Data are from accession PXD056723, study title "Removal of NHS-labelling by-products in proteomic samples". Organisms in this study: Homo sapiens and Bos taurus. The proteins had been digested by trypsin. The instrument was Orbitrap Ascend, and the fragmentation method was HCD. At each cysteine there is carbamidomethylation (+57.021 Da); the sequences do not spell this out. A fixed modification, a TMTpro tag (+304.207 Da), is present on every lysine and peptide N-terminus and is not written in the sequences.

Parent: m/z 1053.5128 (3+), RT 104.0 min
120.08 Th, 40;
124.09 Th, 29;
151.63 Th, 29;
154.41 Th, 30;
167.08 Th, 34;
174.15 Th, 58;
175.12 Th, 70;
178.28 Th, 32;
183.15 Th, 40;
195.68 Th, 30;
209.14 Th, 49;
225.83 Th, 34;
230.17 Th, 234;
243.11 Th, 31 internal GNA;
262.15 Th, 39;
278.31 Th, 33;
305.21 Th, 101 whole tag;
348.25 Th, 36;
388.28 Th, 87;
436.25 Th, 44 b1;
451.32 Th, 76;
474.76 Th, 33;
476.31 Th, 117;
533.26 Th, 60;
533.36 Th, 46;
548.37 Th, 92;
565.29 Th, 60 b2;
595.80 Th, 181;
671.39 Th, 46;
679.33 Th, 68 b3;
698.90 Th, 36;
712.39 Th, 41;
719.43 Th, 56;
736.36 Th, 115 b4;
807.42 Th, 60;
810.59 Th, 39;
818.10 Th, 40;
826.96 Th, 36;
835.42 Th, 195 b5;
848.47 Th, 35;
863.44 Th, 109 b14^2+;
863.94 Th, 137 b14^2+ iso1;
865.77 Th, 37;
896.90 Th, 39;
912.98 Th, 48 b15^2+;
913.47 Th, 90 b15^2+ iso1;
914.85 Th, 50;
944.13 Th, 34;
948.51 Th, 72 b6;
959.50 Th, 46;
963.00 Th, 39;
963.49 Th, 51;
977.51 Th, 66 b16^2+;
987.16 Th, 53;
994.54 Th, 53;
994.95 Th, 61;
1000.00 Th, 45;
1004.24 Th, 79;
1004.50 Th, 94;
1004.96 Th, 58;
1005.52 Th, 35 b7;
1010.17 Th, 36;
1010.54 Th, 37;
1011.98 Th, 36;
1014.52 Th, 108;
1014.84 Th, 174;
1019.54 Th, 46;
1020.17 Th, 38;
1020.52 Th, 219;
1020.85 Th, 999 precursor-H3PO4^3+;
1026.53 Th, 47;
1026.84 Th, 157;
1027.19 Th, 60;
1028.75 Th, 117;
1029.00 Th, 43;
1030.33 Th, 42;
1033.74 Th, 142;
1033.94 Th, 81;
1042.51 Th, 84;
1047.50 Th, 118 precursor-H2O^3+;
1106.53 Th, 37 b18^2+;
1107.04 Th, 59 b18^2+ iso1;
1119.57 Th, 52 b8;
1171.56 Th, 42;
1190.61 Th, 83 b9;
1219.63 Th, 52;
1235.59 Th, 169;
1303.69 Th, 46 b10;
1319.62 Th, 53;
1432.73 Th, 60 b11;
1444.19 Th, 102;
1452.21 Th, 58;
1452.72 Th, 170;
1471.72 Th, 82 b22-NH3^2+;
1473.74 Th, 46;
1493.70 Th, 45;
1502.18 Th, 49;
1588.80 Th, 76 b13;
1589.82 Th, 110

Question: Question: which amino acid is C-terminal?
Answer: Threonine, T.

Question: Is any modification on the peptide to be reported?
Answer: Yes, the peptide carries phosphorylation on T23.

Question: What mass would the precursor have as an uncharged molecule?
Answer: Neutral mass = 3 × (m/z − 1.00728) = 3157.517 Da.

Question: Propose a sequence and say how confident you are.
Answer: MENGVLGNALEGVHVEEEEGEKT(ph) 0.90

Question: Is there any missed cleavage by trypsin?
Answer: The chain stayed uncut after K22, which makes 1.

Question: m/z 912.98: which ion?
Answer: m/z 912.98 is assigned as b15^2+, that is, the first 15 residues (MENGVLGNALEGVHV), charge 2+.

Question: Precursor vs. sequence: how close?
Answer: The mass error is +0.9 ppm, as the calculated m/z is 1053.5118.

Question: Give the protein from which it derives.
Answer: Nuclear autoantigenic sperm protein (NASP, P49321, Homo sapiens), residues 101 to 123 (not unique: other genes encoding it, 1).